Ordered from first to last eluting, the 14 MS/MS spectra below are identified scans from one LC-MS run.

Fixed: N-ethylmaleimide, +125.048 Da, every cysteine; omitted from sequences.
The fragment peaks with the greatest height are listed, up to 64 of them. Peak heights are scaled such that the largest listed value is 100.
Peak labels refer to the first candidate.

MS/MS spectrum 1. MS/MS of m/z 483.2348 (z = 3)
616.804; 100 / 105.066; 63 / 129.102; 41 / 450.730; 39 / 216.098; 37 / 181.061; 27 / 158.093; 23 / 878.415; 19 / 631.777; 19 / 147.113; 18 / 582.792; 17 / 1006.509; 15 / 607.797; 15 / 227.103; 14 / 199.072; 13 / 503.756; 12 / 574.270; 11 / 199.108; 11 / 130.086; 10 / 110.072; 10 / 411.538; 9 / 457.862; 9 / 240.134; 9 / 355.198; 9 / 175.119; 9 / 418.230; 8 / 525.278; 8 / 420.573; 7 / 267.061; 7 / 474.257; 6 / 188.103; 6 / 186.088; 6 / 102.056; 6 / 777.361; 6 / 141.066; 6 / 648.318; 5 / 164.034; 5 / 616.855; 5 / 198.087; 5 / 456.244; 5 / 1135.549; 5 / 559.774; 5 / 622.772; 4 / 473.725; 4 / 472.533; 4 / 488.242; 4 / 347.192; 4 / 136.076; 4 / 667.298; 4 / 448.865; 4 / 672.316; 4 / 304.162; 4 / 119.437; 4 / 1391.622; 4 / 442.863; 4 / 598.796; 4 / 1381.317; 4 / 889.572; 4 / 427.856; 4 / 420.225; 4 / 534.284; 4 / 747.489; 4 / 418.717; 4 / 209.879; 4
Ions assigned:
y11^2+	616.804
y1-18	129.102
b2	216.098
y8	878.415
y1	147.113
y9	1006.509
y11-18^2+	607.797
b2-17	199.072
y9^2+	503.756
y1-17	130.086
y11^3+	411.538
int PEK	355.198
y4	418.230
a2	188.103
imm E	102.056
y7	777.361
y6	648.318
b2-18	198.087
int PEKT	456.244
y10	1135.549
y3	347.192
y12-17^2+	672.316
Candidates:
#1 SQPEKTETEAAEK (near certain, 99%)
Mods: none
Elemental formula: C59H98N16O26
Share of listed intensity explained: 47%

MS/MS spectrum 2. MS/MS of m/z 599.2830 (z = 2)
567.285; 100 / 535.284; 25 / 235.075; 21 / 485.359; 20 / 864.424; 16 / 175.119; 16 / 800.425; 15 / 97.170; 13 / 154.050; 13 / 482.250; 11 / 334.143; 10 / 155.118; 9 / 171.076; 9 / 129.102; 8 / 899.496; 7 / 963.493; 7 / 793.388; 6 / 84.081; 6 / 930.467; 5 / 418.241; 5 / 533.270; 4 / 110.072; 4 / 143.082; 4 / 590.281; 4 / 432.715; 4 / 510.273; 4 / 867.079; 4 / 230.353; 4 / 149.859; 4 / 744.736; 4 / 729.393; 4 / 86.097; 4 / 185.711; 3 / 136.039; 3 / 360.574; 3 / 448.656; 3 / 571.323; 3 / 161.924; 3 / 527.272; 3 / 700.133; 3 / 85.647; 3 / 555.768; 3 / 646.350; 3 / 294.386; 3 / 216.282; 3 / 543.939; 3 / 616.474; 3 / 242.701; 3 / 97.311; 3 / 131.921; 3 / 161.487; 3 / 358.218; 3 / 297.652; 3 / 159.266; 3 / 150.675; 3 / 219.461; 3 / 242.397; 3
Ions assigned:
p-64^2+	567.285
b2	235.075
y7	864.424
y1	175.119
y7-64	800.425
y8^2+	482.250
b3	334.143
b2-64	171.076
y8-64	899.496
y8	963.493
y6	793.388
imm K-17	84.081
y3	418.241
y4	533.270
p-18^2+	590.281
y7^2+	432.715
y6-64	729.393
imm L/I	86.097
y9^2+	555.768
y5	646.350
Candidates:
#1 SM(+15.99)VAM(+15.99)LDKDR (near certain, 99%)
Mods: oxidation on M2 and oxidation on M5
Elemental formula: C47H84N14O18S2
Share of listed intensity explained: 57%
Species: Drosophila melanogaster

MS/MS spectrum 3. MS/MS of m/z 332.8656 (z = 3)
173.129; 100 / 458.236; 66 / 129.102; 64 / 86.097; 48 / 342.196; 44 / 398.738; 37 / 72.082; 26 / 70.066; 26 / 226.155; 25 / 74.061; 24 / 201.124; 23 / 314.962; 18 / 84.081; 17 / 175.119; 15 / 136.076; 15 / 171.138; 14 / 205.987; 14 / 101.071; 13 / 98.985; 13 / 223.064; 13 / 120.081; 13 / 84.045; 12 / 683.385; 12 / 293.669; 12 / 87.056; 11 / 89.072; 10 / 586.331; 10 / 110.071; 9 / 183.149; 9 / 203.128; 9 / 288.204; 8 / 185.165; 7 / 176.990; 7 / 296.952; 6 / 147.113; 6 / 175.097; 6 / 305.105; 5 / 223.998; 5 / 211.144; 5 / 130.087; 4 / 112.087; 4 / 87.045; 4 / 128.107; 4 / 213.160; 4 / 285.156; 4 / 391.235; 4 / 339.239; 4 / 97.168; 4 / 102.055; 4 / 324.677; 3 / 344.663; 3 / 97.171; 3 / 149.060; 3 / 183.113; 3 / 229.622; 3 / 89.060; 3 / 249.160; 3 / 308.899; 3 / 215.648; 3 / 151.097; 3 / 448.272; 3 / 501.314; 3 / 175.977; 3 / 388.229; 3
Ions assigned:
a2	173.129
y4	458.236
imm L/I	86.097
y6^2+	342.196
y7^2+	398.738
imm V	72.082
imm P	70.066
int PK	226.155
a1	74.061
b2	201.124
imm K-17	84.081
y1	175.119
imm E-18	84.045
y6	683.385
y5^2+	293.669
y5	586.331
int LP-28	183.149
int VL-28	185.165
int LP	211.144
imm R-17	112.087
int VL	213.160
y5-17^2+	285.156
int LPK	339.239
imm E	102.055
b2-18	183.113
y4^2+	229.622
y8^2+	448.272
Candidates:
#1 TVLPKPGER (near certain, 99%)
Mods: none
Elemental formula: C44H77N13O13
Share of listed intensity explained: 63%
Species: Drosophila melanogaster

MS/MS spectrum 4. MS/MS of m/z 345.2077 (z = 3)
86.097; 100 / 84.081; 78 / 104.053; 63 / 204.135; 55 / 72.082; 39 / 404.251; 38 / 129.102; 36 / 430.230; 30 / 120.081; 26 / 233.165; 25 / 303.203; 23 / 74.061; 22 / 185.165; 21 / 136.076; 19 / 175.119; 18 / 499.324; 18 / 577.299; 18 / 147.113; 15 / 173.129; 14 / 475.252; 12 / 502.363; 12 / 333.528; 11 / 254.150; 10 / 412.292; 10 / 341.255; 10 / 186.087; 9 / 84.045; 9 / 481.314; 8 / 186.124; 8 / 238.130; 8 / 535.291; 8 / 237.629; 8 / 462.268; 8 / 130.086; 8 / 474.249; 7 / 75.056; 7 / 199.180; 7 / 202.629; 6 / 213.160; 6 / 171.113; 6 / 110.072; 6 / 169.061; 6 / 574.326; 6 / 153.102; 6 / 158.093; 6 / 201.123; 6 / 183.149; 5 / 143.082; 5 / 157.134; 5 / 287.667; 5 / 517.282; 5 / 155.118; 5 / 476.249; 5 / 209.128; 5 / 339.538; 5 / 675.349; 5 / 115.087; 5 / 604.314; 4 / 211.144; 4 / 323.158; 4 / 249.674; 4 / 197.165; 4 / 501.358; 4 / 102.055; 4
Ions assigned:
imm L/I	86.097
imm K-17	84.081
imm M	104.053
y2	204.135
imm V	72.082
y4	404.251
y1-18	129.102
y3	303.203
y1^2+	74.061
int VI-28	185.165
b5	499.324
y1	147.113
int TV-28	173.129
b4	412.292
b3	341.255
b5-18	481.314
y2-18	186.124
y5	535.291
y1-17	130.086
y4^2+	202.629
int VI	213.160
int TV	201.123
y5-18	517.282
y7-18	675.349
y6-18	604.314
b2-17	211.144
Candidates:
#1 KVIASMTVGK (near certain, 99%)
Mods: none
Elemental formula: C45H84N12O13S
Share of listed intensity explained: 64%
Species: Drosophila melanogaster

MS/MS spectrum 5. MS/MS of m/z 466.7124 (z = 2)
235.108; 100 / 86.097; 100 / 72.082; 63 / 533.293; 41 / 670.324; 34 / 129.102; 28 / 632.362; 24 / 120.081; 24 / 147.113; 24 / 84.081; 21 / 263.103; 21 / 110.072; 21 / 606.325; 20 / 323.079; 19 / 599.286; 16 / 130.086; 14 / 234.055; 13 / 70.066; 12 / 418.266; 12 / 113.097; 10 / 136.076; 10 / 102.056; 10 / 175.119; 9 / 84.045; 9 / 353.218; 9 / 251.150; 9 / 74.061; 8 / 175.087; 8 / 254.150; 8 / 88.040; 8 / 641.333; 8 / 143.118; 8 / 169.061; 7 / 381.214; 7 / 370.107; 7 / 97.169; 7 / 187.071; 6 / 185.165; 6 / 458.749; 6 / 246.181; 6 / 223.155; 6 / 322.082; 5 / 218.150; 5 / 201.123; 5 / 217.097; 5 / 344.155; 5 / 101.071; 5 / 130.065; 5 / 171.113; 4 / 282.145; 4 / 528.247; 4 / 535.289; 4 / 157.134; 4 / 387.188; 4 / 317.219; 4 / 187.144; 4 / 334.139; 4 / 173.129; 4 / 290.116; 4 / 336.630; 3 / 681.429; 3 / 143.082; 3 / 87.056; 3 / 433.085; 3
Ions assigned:
a2	235.108
y6	670.324
y1-18	129.102
imm F	120.081
y1	147.113
imm K-17	84.081
b2	263.103
y6-64	606.325
y5	599.286
y1-17	130.086
imm Y	136.076
a1	88.040
y3	381.214
y2	218.150
y2-17	201.123
y4	528.247
y5-64	535.289
b3	334.139
int AAM(+15.99)	290.116
Candidates:
#1 DFAAM(+15.99)YAK (near certain, 99%)
Mods: oxidation on M5
Elemental formula: C42H61N9O13S
Share of listed intensity explained: 40%

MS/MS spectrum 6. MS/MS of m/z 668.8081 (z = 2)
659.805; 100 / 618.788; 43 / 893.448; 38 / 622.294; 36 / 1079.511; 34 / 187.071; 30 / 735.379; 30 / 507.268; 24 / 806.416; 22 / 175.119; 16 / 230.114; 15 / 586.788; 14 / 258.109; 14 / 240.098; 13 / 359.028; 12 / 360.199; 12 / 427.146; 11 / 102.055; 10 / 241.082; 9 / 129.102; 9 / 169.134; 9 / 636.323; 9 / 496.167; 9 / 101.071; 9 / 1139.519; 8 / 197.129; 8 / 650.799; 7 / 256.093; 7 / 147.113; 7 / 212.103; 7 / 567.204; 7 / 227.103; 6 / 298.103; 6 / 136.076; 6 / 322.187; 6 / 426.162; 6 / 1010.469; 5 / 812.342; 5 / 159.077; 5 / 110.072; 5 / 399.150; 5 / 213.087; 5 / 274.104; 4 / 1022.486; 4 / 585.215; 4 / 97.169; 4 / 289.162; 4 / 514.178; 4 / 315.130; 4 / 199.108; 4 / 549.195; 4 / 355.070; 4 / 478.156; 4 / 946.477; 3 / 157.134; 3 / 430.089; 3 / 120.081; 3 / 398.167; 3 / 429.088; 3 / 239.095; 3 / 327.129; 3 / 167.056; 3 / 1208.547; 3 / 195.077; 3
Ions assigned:
p-18^2+	659.805
y8	893.448
y5	622.294
y10	1079.511
int EG	187.071
y6	735.379
y4	507.268
y7	806.416
y1	175.119
a2	230.114
b2	258.109
b2-18	240.098
y3	360.199
b4-17	427.146
imm E	102.055
b2-17	241.082
a1	101.071
int GES-18	256.093
b3-17	298.103
b4-18	426.162
b8-18	812.342
int SA	159.077
int GES	274.104
y9	1022.486
b6-17	585.215
y2	289.162
b5-17	514.178
b3	315.130
imm F	120.081
y11	1208.547
Candidates:
#1 QEGESAIDFANR (near certain, 99%)
Mods: none
Elemental formula: C55H85N17O22
Share of listed intensity explained: 67%

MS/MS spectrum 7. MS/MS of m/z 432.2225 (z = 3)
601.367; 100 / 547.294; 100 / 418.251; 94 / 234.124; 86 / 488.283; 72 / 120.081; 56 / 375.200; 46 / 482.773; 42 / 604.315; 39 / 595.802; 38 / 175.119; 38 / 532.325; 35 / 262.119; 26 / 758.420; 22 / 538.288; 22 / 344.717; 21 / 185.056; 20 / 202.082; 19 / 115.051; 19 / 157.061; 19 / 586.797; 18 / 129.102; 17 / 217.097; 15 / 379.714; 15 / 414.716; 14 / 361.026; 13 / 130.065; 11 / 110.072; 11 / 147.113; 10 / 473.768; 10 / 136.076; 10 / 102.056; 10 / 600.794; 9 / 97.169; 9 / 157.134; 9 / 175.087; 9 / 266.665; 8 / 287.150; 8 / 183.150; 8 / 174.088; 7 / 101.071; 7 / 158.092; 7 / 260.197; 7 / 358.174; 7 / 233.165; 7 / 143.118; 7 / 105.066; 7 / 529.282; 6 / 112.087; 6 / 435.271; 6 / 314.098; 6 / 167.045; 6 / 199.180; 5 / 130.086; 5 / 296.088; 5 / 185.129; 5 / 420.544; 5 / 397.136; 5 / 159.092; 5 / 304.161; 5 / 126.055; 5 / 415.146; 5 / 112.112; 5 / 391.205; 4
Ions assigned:
y8^2+	547.294
y6^2+	418.251
imm F	120.081
y7^2+	482.773
y9^2+	604.315
y9-17^2+	595.802
y1	175.119
y4	532.325
y8-18^2+	538.288
y5^2+	344.717
b2-17	185.056
b2	202.082
y7-18^2+	473.768
imm E	102.056
y4^2+	266.665
a2	174.088
y1-17	158.092
imm R-17	112.087
y3	435.271
b3-17	314.098
Candidates:
#1 SNEEFRPFIR (near certain, 99%)
Mods: none
Elemental formula: C58H87N17O17
Share of listed intensity explained: 46%
Species: Drosophila melanogaster

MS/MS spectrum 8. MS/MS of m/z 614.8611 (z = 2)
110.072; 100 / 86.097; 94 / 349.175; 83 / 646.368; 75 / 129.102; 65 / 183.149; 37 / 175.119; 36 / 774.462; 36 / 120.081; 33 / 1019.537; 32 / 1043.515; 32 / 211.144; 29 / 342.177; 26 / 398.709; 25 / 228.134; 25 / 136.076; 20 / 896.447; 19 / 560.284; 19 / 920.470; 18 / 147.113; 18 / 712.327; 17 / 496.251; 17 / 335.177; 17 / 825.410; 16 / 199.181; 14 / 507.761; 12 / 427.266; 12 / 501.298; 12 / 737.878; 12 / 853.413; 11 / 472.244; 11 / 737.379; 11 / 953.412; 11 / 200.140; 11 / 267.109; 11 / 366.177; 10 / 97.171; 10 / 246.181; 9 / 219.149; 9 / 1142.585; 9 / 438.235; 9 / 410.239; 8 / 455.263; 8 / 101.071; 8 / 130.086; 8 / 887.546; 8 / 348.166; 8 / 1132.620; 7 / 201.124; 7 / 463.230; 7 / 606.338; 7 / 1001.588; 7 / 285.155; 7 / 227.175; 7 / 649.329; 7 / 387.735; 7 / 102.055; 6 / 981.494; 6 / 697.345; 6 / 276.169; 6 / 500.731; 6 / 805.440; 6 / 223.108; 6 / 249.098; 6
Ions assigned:
imm L/I	86.097
y5	646.368
y1	175.119
y6	774.462
imm F	120.081
b4	342.177
b3	228.134
a5	427.266
y8^2+	501.298
a3	200.140
b5-17	438.235
b5	455.263
imm Q	101.071
y7	887.546
y8	1001.588
int GIN	285.155
y6^2+	387.735
Candidates:
#1 GGINIKPFQVR (near certain, 99%)
Mods: none
Elemental formula: C56H93N17O14
Share of listed intensity explained: 33%
Species: Drosophila melanogaster
Probably mixed in: HEVPPHVFAITDSAYR [z=3] - b2 267.109, b3 366.177, b4 463.230, y4 496.251, b5 560.284, b6 697.345, y6 712.327, y7 825.410, y8 896.447, y9 1043.515, y10 1142.585

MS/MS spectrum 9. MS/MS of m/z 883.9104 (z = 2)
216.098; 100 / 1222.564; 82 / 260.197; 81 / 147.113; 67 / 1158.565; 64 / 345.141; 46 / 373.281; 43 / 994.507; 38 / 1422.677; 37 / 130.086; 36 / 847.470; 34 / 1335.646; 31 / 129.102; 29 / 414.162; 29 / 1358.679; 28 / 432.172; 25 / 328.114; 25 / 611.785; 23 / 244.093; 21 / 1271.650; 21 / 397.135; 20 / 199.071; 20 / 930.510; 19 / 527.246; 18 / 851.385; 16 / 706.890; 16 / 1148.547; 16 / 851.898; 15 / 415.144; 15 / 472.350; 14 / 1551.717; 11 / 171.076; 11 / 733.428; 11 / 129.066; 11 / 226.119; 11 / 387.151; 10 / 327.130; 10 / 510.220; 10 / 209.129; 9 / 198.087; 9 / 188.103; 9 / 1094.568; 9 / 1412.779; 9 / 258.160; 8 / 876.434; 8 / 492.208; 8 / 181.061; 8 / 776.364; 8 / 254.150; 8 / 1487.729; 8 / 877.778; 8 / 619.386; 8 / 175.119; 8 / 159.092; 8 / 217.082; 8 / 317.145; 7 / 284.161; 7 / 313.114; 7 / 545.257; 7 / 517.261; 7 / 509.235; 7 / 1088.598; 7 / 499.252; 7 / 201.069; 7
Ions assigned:
b2	216.098
y9	1222.564
y2	260.197
y1	147.113
y9-64	1158.565
b3	345.141
y3	373.281
y8	994.507
y11	1422.677
y1-17	130.086
y7	847.470
y10	1335.646
y1-18	129.102
b4-18	414.162
y11-64	1358.679
b4	432.172
b3-17	328.114
y9^2+	611.785
int NE	244.093
y10-64	1271.650
b2-17	199.071
y8-64	930.510
b5-18	527.246
b4-17	415.144
y4	472.350
y12	1551.717
y6	733.428
b3-18	327.130
b2-18	198.087
a2	188.103
y12^2+	776.364
y12-64	1487.729
y5	619.386
int ES	217.082
a3	317.145
b5	545.257
a5	517.261
Candidates:
#1 TNESLCM(+15.99)NNM(+15.99)VILK (near certain, 99%)
Mods: oxidation on M7 and oxidation on M10
Elemental formula: C72H123N19O26S3
Share of listed intensity explained: 80%
Species: Drosophila melanogaster

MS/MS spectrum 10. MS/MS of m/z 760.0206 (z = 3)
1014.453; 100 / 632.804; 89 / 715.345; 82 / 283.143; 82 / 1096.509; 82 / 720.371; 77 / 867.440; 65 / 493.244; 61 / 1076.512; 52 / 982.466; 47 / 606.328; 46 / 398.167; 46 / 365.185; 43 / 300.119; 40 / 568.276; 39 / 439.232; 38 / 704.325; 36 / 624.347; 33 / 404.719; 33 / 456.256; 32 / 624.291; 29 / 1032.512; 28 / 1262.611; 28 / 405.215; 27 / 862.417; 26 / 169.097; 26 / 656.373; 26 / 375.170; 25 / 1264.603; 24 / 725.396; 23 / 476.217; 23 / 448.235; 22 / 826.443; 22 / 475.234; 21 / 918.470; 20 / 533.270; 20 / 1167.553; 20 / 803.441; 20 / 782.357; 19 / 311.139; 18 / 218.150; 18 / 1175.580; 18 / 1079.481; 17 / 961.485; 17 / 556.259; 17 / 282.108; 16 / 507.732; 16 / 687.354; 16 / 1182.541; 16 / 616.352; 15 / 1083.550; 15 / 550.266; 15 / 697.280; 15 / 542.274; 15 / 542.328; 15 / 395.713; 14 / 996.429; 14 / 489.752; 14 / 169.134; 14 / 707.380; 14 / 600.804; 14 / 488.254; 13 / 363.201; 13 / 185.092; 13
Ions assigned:
b8	1014.453
y11^2+	632.804
b5	715.345
a2	283.143
y9	1096.509
y6	720.371
y7	867.440
y4	493.244
y8	982.466
y5	606.328
int DPAN	398.167
y3	365.185
int PSD	300.119
b4	568.276
b3	439.232
y11-17^2+	624.291
y9-64	1032.512
int FKE	405.215
int PA	169.097
y6-64	656.373
y11	1264.603
y4-17	476.217
y4-18	475.234
y8-64	918.470
y10	1167.553
y7-64	803.441
y14^2+	782.357
b2	311.139
y2	218.150
y9-17	1079.481
b9^2+	556.259
int PSD-18	282.108
b8^2+	507.732
a5	687.354
b10	1182.541
b4-18	550.266
y5-64	542.328
y11-64^2+	600.804
int PS	185.092
Candidates:
#1 YFKEFPSDPANDFNIQM(+15.99)AK (near certain, 99%)
Mods: oxidation on M17
Elemental formula: C104H148N24O32S
Share of listed intensity explained: 72%
Species: Drosophila melanogaster

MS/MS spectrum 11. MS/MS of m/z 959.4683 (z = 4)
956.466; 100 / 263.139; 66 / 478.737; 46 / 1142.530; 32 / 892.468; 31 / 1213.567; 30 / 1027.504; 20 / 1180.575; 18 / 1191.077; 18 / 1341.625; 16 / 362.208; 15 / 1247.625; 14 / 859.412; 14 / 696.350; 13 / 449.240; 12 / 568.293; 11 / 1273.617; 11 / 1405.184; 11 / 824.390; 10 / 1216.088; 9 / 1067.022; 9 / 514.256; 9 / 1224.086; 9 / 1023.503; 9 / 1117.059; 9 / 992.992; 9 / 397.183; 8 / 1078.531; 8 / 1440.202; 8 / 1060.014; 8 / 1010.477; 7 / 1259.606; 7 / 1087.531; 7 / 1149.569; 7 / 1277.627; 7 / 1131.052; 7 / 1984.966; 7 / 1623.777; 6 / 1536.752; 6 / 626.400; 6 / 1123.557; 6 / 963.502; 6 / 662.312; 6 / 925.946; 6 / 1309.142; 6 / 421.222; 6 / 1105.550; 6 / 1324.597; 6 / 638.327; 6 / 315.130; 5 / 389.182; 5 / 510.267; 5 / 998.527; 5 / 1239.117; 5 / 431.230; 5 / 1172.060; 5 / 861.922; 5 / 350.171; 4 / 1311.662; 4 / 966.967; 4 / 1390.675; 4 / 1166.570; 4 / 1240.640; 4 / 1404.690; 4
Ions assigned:
y7	956.466
b2	263.139
y7^2+	478.737
y9	1142.530
y7-64	892.468
y10	1213.567
y8	1027.504
b22^2+	1191.077
y11	1341.625
b3	362.208
b23^2+	1247.625
y6	859.412
y5	696.350
b4	449.240
y4	568.293
b26^2+ isotope	1405.184
y8^2+	514.256
b18^2+	992.992
int PQGN	397.183
y9-64	1078.531
b27^2+	1440.202
y8-17	1010.477
y10-64	1149.569
y11-64	1277.627
b18	1984.966
y8-64	963.502
y11-18^2+	662.312
y16^2+	925.946
y3	421.222
b20^2+	1105.550
y11-17	1324.597
int PQGNIQ	638.327
int QAD	315.130
int PYQ	389.182
int PQGNI	510.267
b23-17^2+	1239.117
b4-18	431.230
int YVS	350.171
b24^2+	1311.662
b26^2+	1404.690
Candidates:
#1 VYVSPDAGDAHKLEVQQFPQGNIQADAPYQFM(+15.99)VR (very likely, 90%)
Mods: oxidation on M32
Elemental formula: C171H256N46O53S
Share of listed intensity explained: 78%

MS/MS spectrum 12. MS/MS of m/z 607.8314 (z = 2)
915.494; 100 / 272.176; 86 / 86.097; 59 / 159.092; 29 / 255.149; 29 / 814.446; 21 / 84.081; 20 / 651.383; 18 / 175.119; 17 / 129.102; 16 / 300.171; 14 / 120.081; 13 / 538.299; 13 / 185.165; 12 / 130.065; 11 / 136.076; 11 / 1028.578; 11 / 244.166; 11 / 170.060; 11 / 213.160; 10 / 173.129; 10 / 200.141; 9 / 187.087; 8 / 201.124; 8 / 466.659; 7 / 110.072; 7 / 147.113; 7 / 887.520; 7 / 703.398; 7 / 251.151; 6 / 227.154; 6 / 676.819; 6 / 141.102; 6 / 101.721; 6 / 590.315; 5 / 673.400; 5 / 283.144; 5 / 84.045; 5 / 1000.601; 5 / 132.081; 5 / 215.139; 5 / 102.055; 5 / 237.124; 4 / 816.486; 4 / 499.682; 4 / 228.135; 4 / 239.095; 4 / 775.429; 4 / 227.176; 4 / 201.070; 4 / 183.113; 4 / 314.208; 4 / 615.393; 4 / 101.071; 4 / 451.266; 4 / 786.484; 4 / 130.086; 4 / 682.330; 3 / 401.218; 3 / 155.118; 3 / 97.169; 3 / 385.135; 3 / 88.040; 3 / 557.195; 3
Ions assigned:
y7	915.494
a2	272.176
imm L/I	86.097
imm W	159.092
y6	814.446
y5	651.383
y1	175.119
b2	300.171
y4	538.299
imm Y	136.076
y8	1028.578
int LS-28	173.129
int LS	201.124
int IT	215.139
int LS-18	183.113
y3	451.266
b3	401.218
Candidates:
#1 WITYLSYIR (near certain, 99%)
Mods: none
Elemental formula: C60H87N13O14
Share of listed intensity explained: 56%

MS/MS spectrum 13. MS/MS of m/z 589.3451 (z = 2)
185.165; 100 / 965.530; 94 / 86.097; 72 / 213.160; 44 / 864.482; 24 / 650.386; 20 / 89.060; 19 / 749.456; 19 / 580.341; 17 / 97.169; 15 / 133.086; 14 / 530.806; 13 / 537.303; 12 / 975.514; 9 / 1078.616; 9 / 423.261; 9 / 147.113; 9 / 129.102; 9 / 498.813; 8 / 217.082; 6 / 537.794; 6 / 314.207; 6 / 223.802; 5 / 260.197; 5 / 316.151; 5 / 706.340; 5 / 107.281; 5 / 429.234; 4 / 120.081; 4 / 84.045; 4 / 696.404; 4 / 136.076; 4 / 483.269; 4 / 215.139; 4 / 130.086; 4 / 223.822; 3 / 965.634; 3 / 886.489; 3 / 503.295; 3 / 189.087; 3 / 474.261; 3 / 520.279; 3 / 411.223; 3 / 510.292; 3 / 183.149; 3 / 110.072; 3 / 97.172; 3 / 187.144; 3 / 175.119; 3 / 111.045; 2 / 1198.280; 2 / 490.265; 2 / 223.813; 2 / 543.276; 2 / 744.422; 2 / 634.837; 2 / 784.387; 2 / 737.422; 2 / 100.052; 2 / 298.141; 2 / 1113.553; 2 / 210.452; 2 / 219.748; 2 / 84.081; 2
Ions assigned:
a2	185.165
y8	965.530
imm L/I	86.097
b2	213.160
y7	864.482
y5	650.386
y6	749.456
p-18^2+	580.341
y9-18^2+	530.806
y4	537.303
y9	1078.616
y3	423.261
y1	147.113
y1-18	129.102
int TD	217.082
b3	314.207
y2	260.197
int TDV	316.151
b4	429.234
imm Y	136.076
y8^2+	483.269
int LT	215.139
y1-17	130.086
int TD-28	189.087
y8-18^2+	474.261
y4-17	520.279
b4-18	411.223
b5-18	510.292
int LT-28	187.144
int VLNY	490.265
b7-18	737.422
int TDV-18	298.141
imm K-17	84.081
Candidates:
#1 VLTDVLNYLK (near certain, 99%)
Mods: none
Elemental formula: C55H92N12O16
Share of listed intensity explained: 78%
Species: Drosophila melanogaster

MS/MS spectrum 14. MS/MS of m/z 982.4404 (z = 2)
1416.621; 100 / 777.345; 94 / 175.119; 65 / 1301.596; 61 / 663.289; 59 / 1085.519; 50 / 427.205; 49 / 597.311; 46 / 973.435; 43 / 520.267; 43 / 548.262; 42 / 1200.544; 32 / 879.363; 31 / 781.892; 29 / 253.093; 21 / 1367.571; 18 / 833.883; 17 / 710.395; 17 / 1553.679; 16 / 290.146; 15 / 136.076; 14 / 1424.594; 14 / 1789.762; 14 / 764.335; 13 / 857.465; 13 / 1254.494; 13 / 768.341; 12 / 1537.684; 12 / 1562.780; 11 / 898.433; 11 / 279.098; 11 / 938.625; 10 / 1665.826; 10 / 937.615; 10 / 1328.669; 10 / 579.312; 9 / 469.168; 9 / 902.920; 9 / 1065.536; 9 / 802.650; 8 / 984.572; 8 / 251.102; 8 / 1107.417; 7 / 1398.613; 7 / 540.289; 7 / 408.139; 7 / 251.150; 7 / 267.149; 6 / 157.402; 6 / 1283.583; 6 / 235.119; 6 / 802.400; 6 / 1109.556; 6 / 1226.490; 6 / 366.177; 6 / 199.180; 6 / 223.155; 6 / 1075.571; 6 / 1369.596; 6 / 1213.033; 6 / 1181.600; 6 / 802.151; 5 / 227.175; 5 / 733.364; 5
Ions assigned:
y11	1416.621
y12^2+	777.345
y1	175.119
y10	1301.596
b5	663.289
y8	1085.519
y3	427.205
y5	597.311
p-18^2+	973.435
a4	520.267
b4	548.262
y9	1200.544
b7	879.363
int HD	253.093
b10	1367.571
y13^2+	833.883
y6	710.395
y12	1553.679
y2	290.146
b11	1424.594
b14	1789.762
b6	764.335
y7	857.465
b9	1254.494
y12-18^2+	768.341
b12	1537.684
int HDTD	469.168
b8	1107.417
y11-18	1398.613
y4	540.289
int LH	251.150
y10-18	1283.583
a9	1226.490
int LHD	366.177
int LH-28	223.155
Candidates:
#1 (-17.03)-QWLHDTDCFLGIHDR (near certain, 99%)
Mods: cyclisation to pyroglutamate on the N-terminus
Elemental formula: C88H122N24O26S
Share of listed intensity explained: 80%
Species: Drosophila melanogaster

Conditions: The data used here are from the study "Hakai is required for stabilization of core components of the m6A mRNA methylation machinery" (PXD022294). Origin (species): Drosophila melanogaster. Conditions of this sample: strain: S2R+; material: cells; genotype: control knockdown (lacZ dsRNA). Digestion of the proteins employed trypsin. MS/MS on Q Exactive Plus, fragmentation by HCD.